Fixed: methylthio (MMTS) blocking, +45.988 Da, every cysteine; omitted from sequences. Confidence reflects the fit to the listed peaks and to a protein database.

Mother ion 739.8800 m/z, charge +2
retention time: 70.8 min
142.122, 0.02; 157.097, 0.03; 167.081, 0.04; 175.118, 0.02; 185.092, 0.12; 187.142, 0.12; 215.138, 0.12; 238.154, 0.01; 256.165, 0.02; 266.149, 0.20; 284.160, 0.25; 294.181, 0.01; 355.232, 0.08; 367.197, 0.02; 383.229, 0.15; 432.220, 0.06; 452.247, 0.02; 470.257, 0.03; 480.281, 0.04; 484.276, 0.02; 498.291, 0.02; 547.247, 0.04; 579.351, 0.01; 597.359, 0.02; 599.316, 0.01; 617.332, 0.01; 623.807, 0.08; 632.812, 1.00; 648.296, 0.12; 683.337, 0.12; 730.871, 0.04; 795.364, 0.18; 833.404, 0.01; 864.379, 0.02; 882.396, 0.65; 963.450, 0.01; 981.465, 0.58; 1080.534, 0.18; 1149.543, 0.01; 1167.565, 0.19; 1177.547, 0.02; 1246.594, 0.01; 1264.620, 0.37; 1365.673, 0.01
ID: ITPSVVSFTDQER (99%)
Elemental formula: C64H103N17O23
Precursor mass error: +2.8 ppm
Cleavages seen: 11 of 12
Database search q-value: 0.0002
Neutral mass: 1477.745 Da
Explained peaks: internal PS-CO at 157.097 | internal PS-H2O at 167.081 | y1+ at 175.118 | internal PS at 185.092 | a2+ at 187.142 | b2+ at 215.138 | internal PSV-H2O at 266.149 | internal PSV at 284.160 | b3-H2O+ at 294.181 | internal PSVV at 383.229 | y3+ at 432.220 | b5-H2O+ at 480.281 | b5+ at 498.291 | y4+ at 547.247 | b6-H2O+ at 579.351 | b6+ at 597.359 | internal PSVVSF at 617.332 | y11-H2O++ at 623.807 | y11++ at 632.812 | y5+ at 648.296 | y12++ at 683.337 | parent-H2O++ at 730.871 | y6+ at 795.364 | y7-H2O+ at 864.379 | y7+ at 882.396 | y8-H2O+ at 963.450 | y8+ at 981.465 | y9+ at 1080.534 | y10+ at 1167.565 | y11+ at 1264.620 | y12+ at 1365.673

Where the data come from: The origin of the sample is Paramecium triaurelia. Sample details: strain: 51; material: whole cells; time: about 1.5 h before onset of autogamy; extract: anti-FLAG immunoprecipitation. Peptides were produced with trypsin as the protease. Mass spectrometer used: LTQ Orbitrap Elite.